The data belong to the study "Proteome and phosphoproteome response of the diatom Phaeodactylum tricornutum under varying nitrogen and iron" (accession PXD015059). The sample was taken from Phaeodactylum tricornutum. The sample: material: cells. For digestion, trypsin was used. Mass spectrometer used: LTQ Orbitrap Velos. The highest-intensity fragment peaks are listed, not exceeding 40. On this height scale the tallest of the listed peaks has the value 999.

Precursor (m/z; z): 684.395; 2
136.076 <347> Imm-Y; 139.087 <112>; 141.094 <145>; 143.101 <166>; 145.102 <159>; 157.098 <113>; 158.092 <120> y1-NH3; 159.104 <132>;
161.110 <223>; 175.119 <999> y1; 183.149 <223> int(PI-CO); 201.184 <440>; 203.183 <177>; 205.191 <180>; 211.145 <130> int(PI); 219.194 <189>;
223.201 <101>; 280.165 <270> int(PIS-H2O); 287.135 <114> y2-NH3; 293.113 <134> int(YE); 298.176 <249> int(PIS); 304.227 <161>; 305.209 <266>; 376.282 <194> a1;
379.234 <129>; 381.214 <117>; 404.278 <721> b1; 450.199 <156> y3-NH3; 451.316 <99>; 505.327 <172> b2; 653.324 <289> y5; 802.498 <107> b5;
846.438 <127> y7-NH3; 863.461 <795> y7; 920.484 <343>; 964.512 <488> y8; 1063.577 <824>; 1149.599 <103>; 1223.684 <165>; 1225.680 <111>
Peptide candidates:
#1 [iTRAQ8plex]-VTPISVYER 0.99
Modified residues: an iTRAQ 8-plex tag on the N-terminus; Chemical formula: C55[13C]7H102N15[15N]O18; Theoretical neutral mass: 1366.7763 Da; Matched intensity: 56%; Bond coverage: 5 of 8; Organism: Phaeodactylum tricornutum; Precursor neutral mass: 1366.775 Da; Stretches of unproven order: P3-I4, V6-E8